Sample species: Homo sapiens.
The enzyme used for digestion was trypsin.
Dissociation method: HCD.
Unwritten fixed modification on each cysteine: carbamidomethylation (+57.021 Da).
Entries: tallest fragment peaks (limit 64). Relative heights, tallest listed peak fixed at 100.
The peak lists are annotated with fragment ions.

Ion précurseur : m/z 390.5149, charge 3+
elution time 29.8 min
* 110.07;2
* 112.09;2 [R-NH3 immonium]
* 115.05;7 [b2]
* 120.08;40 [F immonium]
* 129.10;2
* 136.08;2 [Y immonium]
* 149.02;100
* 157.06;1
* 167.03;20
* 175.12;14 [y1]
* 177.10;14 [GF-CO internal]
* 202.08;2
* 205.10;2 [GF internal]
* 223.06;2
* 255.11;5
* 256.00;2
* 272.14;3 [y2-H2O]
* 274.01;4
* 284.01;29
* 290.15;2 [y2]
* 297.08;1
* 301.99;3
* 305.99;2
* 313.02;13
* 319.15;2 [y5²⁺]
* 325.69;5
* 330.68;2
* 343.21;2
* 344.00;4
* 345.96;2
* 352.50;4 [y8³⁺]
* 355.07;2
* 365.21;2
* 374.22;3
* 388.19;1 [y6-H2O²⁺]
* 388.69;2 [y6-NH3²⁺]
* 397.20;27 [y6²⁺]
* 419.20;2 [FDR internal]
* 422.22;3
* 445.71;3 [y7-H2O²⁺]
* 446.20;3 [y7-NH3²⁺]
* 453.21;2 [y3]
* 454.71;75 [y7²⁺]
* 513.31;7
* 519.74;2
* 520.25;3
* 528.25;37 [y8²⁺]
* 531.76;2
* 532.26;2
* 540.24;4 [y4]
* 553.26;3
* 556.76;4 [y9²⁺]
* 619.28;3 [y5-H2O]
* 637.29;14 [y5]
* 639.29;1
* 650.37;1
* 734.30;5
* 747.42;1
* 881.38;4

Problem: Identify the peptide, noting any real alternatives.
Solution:
1. GGFDRPSYDR (99%)